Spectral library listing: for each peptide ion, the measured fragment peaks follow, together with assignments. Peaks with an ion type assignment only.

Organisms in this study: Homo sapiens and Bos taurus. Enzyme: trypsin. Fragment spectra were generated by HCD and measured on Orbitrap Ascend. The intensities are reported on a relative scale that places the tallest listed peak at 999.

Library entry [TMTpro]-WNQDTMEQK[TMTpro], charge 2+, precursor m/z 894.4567
305.214 369 tag ion
451.308 553 y1
463.293 145 a1
491.293 517 b1
562.349 139 y2-NH3
577.339 97 a2
579.381 327 y2
605.320 220 b2
708.426 312 y3
733.382 221 b3
848.413 709 b4
885.468 497 prec-H2O(2+)
885.953 999 prec-NH3(2+)
940.496 604 y5
949.462 227 b5
1055.517 301 y6
1080.523 247 b6
1183.573 161 y7
1209.543 370 b7
1297.623 469 y8
1337.616 312 b8
ID confidence: confident, 99%

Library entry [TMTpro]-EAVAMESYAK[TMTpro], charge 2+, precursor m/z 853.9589
305.211 493 tag ion
434.256 560 b1
451.317 629 y1
505.289 664 b2
522.343 497 y2
604.355 999 b3
675.397 722 b4
685.408 297 y3
772.467 371 y4
844.954 300 prec-H2O(2+)
901.482 293 y5
935.483 625 b6
1022.496 319 b7
1103.568 720 y7
1202.623 512 y8
1256.581 346 b9
ID confidence: confident, 99%

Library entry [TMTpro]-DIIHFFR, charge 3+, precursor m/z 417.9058
158.091 51 y1-NH3
175.117 263 y1
251.148 32 internal IH
257.137 117 internal HF-CO
285.132 153 internal HF
303.658 511 y4(2+)
322.183 188 y2
360.202 47 y5(2+)
392.235 66 b4(2+)
420.236 999 b1
469.251 753 y3
505.330 129 a2
533.319 869 b2
589.286 48 y4-NH3
606.308 801 y4
618.410 56 a3
646.403 445 b3
719.396 139 y5
832.479 68 y6
ID confidence: confident, 99%